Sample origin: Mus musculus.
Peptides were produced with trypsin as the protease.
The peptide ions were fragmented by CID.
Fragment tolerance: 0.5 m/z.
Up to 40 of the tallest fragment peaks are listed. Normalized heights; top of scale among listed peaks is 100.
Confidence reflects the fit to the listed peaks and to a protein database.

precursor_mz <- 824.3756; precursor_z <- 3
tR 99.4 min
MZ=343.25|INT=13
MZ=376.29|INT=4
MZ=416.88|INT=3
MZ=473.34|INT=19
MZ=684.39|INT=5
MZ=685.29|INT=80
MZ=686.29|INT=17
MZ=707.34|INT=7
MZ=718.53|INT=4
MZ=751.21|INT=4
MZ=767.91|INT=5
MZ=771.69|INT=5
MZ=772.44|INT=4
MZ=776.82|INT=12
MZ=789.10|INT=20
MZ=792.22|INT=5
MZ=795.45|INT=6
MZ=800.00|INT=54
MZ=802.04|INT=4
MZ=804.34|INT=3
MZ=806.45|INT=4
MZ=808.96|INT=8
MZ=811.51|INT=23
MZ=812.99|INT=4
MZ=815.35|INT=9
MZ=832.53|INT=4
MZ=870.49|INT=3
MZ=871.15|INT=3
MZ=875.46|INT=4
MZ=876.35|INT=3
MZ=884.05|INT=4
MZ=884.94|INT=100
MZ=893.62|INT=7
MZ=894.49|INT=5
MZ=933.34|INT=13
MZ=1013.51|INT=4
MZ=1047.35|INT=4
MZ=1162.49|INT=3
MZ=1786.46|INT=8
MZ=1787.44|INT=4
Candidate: [+229.1629]-SC[+57.0215]DDLLNDDC[+57.0215]DSFPDPK[+229.1629], very strong
Modifications: a TMT 6/10/11-plex tag on the N-terminus, carbamidomethylation on C2, carbamidomethylation on C10 and a TMT 6/10/11-plex tag on K17 | Molecular formula: C97[13C]8H161N23[15N]2O39S2 | Error: +0.6 ppm | Taxon: Mus musculus | Precursor neutral mass: 2470.105 Da | Order taken from the database: S1-D4, D9-D11, P14-D15
Matched peaks: 343.25 is y4^2 | 376.29 is y1 | 416.88 is y5^2 | 473.34 is y2 | 685.29 is y4 | 686.29 is y4+i | 707.34 is b4 | 767.91 is b11-H2O^2 | 776.82 is b11^2 | 811.51 is b12-H2O^2 | 815.35 is y5-NH3 | 832.53 is y5 | 884.94 is b13-H2O^2 | 933.34 is b6 | 1047.35 is b7 | 1162.49 is b8